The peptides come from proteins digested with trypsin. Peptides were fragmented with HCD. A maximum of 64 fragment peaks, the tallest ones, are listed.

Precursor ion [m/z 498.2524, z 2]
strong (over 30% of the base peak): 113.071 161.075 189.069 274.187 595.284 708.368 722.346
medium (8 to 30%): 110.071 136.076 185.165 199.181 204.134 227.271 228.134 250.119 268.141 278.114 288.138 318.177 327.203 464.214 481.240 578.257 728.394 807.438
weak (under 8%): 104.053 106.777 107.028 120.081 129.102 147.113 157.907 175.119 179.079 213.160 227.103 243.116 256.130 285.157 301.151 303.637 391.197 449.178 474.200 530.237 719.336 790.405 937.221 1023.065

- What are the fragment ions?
  y1 at 147.113 | y2 at 204.134 | y3 at 318.177 | y4 at 481.240 | y5 at 595.284 | y6 at 708.368 | y7 at 807.438 | b2 at 189.069 | b3 at 288.138 | y1-H2O at 129.102 | y3-NH3 at 301.151 | y4-NH3 at 464.214 | y5-NH3 at 578.257 | y7-NH3 at 790.405 | a2 at 161.075 | internal VL-CO at 185.165 | internal VL at 213.160 | internal LN at 228.134 | internal NY-CO at 250.119 | internal NY at 278.114 | internal VLN at 327.203 | internal LNY at 391.197 | internal NYNG at 449.178 | imm(M) at 104.053 | imm(Y) at 136.076

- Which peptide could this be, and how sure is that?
  #1 GMVLNYNGK (prob. 99%)

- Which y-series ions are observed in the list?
  y1, y2, y3, y4, y5, y6 and y7.